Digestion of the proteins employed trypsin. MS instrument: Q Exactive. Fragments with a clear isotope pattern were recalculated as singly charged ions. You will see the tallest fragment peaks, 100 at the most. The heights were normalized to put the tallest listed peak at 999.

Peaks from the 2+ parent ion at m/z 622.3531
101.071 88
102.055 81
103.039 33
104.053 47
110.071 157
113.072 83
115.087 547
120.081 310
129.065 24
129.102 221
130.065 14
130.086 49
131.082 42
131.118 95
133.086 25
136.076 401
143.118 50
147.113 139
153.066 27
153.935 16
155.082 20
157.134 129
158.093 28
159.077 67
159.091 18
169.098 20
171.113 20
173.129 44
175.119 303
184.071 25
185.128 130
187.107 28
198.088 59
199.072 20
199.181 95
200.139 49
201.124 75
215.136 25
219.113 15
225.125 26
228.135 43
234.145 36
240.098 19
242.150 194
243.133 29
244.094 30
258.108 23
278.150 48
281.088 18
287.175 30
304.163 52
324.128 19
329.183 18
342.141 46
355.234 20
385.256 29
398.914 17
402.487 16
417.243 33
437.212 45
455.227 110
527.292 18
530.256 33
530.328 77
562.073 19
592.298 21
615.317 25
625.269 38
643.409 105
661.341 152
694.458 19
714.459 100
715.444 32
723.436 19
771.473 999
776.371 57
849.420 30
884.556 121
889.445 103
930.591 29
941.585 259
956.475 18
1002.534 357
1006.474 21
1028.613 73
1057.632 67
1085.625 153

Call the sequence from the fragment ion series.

The precursor, m/z 622.3531 with charge state 2+, has neutral mass 1242.692 Da.

Stepping through the y ions from the C-terminus, beginning from water plus a proton (19.018):
y1 175.119: +156.101 = R
y2 304.163: +129.044 = E
y3 417.243: +113.080 = L/I
y4 530.328: +113.085 = L/I
y5 643.409: +113.081 = L/I
y6 714.459: +71.050 = A
y7 771.473: +57.014 = G
y8 884.556: +113.083 = L/I
y9 941.585: +57.029 = G
y10 1028.613: +87.028 = S
y11 1085.625: +57.012 = G
Step from the final y ion to the whole peptide (MH+): 158.07 = a gap that could be A + S, or G + T

The b ladder begins at 1.007 (a proton) and is read from the N-terminus:
b2 159.077: +158.070 = a gap that could be A + S, or G + T
b? 530.256: +371.179 = an open gap

So far the sequence reads [158.070 Da]GSGLGALLLER, with masses in place of the unread parts. L is written for L/I.

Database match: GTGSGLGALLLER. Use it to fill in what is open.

GT weighs 158.069, for the gap of 158.070.
Peptide mass: 1242.693 Da (calculated).

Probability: 99%
Identified fragments: 102.055: Imm-E; 131.082: a2+; 158.093: y1-NH3+; 159.077: b2+; 175.119: y1+; 198.088: b3-H2O+; 228.135: internal GLG; 242.150: internal LGA; 304.163: y2+; 342.141: b5-H2O+; 355.234: internal LGAL; 417.243: y3+; 455.227: b6-H2O+; 530.256: b7+; 530.328: y4+; 643.409: y5+; 714.459: y6+; 771.473: y7+; 884.556: y8+; 941.585: y9+; 1028.613: y10+; 1085.625: y11+